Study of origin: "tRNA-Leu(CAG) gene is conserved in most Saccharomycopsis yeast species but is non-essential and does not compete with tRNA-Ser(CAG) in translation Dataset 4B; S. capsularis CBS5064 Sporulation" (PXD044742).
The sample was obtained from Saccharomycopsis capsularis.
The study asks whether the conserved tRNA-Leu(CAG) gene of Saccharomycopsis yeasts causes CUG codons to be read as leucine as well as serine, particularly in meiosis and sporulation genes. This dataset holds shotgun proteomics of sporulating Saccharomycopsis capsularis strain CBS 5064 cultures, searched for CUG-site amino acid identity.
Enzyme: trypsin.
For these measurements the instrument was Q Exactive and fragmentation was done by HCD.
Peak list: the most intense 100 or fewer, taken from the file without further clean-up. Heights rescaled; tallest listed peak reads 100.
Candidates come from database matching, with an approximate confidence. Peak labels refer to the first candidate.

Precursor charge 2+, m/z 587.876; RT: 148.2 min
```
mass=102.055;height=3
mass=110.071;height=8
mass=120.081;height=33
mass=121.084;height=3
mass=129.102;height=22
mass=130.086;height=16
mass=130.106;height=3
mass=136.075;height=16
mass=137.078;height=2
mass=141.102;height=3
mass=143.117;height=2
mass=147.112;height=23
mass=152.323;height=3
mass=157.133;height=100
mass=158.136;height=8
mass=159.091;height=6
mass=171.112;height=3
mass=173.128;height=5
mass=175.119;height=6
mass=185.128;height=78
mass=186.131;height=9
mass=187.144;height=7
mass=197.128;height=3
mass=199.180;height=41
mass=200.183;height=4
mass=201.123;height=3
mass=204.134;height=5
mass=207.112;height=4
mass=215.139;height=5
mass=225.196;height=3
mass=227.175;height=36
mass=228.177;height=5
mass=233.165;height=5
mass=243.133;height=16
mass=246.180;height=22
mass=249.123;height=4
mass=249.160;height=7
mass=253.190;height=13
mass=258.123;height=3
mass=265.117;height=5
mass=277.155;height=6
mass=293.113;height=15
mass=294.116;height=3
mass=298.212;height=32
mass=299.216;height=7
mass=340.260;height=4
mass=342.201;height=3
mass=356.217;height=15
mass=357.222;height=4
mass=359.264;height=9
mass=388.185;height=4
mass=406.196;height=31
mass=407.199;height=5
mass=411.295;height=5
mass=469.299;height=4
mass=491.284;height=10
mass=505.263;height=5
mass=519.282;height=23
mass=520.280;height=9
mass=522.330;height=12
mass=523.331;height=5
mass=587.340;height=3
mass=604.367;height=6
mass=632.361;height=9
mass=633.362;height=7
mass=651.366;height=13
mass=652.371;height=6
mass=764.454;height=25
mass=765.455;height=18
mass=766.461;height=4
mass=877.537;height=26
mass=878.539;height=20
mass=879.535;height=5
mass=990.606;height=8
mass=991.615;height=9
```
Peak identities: 147.11 -> y1 +K, 246.18 -> y2 +V, 359.26 -> y3 +I, 522.33 -> y4 +Y, 651.37 -> y5 +E, 764.45 -> y6 +L, 877.54 -> y7 +L, 185.13 -> b2 +AL, 298.21 -> b3 +I, 411.30 -> b4 +L, 129.10 -> y1-H2O, 130.09 -> y1-NH3, 157.13 -> a2, 199.18 -> internal LI-CO, 215.14 -> internal LE-CO, 227.18 -> internal LI, 243.13 -> internal LE, 249.16 -> internal YI-CO, 265.12 -> internal EY-CO, 277.16 -> internal YI, 293.11 -> internal EY, 340.26 -> internal LIL, 356.22 -> internal LLE, 388.19 -> internal LEY-H2O, 406.20 -> internal LEY, 469.30 -> internal ILLE, 505.26 -> internal EYIV, 519.28 -> internal LLEY, 102.06 -> E immonium, 136.08 -> Y immonium, 130.11 -> y1-H2O isotope, 137.08 -> Y immonium isotope, 158.14 -> a2 isotope, 186.13 -> b2 isotope, 200.18 -> internal LI-CO isotope, 228.18 -> internal LI isotope, 294.12 -> internal EY isotope, 299.22 -> b3 isotope, 357.22 -> internal LLE isotope, 407.20 -> internal LEY isotope, 520.28 -> internal LLEY isotope, 523.33 -> y4 isotope, 652.37 -> y5 isotope, 765.46 -> y6 isotope, 766.46 -> y6 2nd isotope, 878.54 -> y7 isotope, 879.54 -> y7 2nd isotope
Proposed sequence: ALILLEYIVK [high, 99%]
Mods: none
Molecular formula: C58H99N11O14
Monoisotopic mass: 1173.7373 Da
Backbone bonds with an ion: 8 of 9
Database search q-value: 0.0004
Protein: Ent3 protein (DASC09_011480, A0AAV5QI43)
Location: 91-100
Stretches of unproven order: A1-L2